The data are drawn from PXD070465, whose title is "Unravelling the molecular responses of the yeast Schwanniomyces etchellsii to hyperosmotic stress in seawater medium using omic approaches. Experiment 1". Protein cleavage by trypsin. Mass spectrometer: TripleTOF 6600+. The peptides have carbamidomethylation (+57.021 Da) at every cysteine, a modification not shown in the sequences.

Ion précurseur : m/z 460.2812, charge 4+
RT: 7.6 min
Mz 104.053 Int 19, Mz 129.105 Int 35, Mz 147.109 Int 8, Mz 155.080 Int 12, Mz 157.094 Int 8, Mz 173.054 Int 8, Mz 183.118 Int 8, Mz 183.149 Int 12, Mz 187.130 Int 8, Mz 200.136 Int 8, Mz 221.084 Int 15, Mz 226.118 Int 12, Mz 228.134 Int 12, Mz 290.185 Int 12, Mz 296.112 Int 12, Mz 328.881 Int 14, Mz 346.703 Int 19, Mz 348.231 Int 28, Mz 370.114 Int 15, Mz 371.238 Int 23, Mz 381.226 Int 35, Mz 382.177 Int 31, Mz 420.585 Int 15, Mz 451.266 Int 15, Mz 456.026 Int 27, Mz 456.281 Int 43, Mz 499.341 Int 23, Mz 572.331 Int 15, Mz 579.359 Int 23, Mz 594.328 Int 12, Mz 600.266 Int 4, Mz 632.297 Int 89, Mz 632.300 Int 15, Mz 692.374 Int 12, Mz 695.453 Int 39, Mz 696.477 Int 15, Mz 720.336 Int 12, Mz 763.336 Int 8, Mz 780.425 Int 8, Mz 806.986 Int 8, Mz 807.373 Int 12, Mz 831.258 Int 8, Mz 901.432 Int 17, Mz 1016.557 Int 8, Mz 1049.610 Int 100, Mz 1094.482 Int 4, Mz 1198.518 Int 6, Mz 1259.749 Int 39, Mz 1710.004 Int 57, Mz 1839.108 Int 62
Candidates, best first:
* KPAGPKPLPQEPVKPVR	0.99
Modifications: none
Precursor error: +1.0 ppm
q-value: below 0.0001
Observed mass: 1837.096 Da
Residues whose order the peaks leave open: A3-P5, P7-L8, P9-E11, P15-R17
Interpreted peaks:
GP internal: 155.080
y5 3+: 200.136
PQ internal: 226.118
b6 2+: 290.185
y6 2+: 348.231
y3: 371.238
y11 3+: 420.585
b5: 451.266
prec-NH3 4+: 456.026
prec-NH3 4+ 13C: 456.281
y4: 499.341
b11 2+: 572.331
b6: 579.359
y6: 695.453
y15 2+: 806.986
y9: 1049.610
y11: 1259.749
y16: 1710.004